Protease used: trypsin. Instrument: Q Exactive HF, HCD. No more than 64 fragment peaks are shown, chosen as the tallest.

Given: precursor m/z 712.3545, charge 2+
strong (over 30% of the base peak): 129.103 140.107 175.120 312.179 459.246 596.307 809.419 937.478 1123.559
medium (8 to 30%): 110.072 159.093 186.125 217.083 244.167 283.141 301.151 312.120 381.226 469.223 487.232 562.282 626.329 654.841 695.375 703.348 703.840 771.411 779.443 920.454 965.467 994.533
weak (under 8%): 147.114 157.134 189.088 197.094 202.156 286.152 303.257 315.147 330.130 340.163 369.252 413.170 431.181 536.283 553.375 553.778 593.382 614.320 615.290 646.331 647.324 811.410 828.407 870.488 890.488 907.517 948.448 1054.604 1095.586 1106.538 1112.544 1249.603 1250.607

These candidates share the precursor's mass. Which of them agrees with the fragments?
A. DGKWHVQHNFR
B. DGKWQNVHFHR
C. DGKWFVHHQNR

B, that is, DGKWQNVHFHR. Ion types: b and y; matched: 9 for A, 16 for B and 9 for C.

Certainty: confident
Peaks accounted for:
imm(H) 110.072
imm(W) 159.093
y1 175.120
int GK 186.125
b3-H2O 283.141
b3 301.151
y2 312.179
int WQ 315.147
y3 459.246
b4-H2O 469.223
b4 487.232
y8++ 562.282
y4 596.307
b5 615.290
y9++ 626.329
y10-NH3++ 646.331
y10++ 654.841
y5 695.375
prec-H2O++ 703.348
prec-NH3++ 703.840
y6 809.419
b7 828.407
y7-NH3 920.454
y7 937.478
b8 965.467
y8-NH3 1106.538
y8 1123.559